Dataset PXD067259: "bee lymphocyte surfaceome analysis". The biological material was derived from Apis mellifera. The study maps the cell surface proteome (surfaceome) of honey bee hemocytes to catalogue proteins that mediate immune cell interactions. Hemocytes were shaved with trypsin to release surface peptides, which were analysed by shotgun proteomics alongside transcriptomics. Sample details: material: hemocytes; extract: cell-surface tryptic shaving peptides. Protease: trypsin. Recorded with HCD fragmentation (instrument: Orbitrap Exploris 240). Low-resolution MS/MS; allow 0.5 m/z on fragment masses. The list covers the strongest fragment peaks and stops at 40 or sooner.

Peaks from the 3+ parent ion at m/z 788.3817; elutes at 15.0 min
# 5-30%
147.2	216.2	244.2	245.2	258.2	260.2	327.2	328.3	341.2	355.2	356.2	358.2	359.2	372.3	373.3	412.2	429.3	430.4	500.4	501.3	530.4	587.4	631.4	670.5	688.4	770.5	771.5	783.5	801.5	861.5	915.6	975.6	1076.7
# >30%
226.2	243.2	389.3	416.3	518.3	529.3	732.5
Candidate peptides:
* KNSVTGTINQDETNETLENQK (prob. 99%)
Elemental formula: C95H159N29O41
Monoisotopic mass: 2362.1248 Da
Share of listed intensity explained: 52%
Organism: Apis mellifera
Order taken from the database: K1-N2, S3-V4, T5-G6, Q10-E12, N19-Q20
Interpreted peaks: y1+ 147.2, b2-NH3+ 226.2, b2+ 243.2, y2-NH3+ 258.2, y3-NH3+ 372.3, y3+ 389.3, b4-NH3+ 412.2, b4+ 429.3, y4-H2O+ 500.4, y4+ 518.3, b6+ 587.4, y5+ 631.4, b7-H2O+ 670.5, b7+ 688.4, y6+ 732.5, b8-H2O+ 783.5, b8+ 801.5, y7+ 861.5, b9+ 915.6, y8+ 975.6, y9+ 1076.7